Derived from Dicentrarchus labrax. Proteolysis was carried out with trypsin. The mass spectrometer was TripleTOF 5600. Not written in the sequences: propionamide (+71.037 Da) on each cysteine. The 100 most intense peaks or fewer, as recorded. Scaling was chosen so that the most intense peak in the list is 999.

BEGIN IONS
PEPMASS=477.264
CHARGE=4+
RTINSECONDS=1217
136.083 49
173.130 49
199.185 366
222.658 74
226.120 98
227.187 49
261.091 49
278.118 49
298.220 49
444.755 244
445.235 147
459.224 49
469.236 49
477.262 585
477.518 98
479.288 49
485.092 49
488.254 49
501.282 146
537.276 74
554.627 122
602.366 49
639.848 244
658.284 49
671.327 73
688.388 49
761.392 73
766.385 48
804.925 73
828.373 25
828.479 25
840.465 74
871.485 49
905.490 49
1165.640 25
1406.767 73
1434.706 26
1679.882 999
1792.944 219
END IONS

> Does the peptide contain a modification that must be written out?
No modifications to list.

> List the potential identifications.
ILASDKNYITVDELRR, probability 99%

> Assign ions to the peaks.
a2	199.185
y3^2	222.658
y7^2	444.755
y8^2	501.282
y10^2	639.848
y5	688.388
y12^2	761.392
y13^2	804.925
y7-NH3	871.485
b8	905.490
y11	1406.767
y14	1679.882
y15	1792.944

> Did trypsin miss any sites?
Missed after K6 and R15; count 2.